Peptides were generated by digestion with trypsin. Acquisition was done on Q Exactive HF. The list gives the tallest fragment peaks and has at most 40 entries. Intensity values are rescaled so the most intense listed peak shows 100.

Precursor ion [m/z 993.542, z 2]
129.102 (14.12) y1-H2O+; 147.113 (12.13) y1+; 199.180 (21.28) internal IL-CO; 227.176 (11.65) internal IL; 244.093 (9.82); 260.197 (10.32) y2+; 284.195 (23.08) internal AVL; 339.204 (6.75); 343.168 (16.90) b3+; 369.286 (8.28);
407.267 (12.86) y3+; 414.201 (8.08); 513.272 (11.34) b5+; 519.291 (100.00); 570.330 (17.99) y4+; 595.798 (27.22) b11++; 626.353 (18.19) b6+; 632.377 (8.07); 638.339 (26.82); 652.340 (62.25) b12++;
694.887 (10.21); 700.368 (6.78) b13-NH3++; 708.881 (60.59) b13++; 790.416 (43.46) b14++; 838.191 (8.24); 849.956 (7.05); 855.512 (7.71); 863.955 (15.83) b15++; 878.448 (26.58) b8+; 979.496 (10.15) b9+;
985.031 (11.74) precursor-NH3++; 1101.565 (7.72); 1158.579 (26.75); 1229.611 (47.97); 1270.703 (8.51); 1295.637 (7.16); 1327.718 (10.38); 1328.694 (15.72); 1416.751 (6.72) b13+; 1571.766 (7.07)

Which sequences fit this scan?
1. RADAVLHDTPNILYFIK: 99%